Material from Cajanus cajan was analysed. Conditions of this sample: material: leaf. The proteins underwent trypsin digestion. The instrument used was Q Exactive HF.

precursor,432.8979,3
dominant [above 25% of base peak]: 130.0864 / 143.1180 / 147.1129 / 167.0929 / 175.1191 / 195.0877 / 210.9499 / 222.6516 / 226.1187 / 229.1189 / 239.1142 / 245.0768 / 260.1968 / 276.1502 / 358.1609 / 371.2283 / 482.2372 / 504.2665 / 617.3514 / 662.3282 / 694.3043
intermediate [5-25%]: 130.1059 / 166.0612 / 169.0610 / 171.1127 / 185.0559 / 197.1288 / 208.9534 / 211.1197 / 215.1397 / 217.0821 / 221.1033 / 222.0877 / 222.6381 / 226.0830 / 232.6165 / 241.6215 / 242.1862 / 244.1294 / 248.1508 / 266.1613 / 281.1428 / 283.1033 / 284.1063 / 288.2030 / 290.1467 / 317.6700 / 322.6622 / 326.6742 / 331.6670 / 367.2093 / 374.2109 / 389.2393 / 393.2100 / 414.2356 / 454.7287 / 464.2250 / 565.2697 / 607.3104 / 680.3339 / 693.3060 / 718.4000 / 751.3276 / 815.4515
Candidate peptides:
- THKDPTIDEIK, 0.99
Modified residues: none
Theoretical neutral mass: 1295.6721 Da
Mass error: -0.2 ppm
Share of listed intensity explained: 62%
Protein's organism: Cajanus cajan
Measured neutral mass: 1295.672 Da
Order not fixed by the main ion series: T1-H2
Peak annotations: 130.0864: y1-NH3 | 147.1129: y1 | 197.1288: internal TI-H2O | 211.1197: a2 | 215.1397: internal TI | 217.0821: internal DE-CO | 221.1033: b2-H2O | 229.1189: internal ID | 232.6165: b4-H2O(2+) | 239.1142: b2 | 241.6215: b4(2+) | 242.1862: y2-H2O | 244.1294: internal KD | 245.0768: internal DE | 260.1968: y2 | 266.1613: internal HK | 281.1428: b5-H2O(2+) | 290.1467: b5(2+) | 331.6670: b6-H2O(2+) | 358.1609: internal IDE | 367.2093: b3 | 371.2283: y3-H2O | 389.2393: y3 | 454.7287: b8(2+) | 464.2250: b4-H2O | 482.2372: b4 | 504.2665: y4 | 617.3514: y5 | 662.3282: b6-H2O | 680.3339: b6 | 718.4000: y6 | 815.4515: y7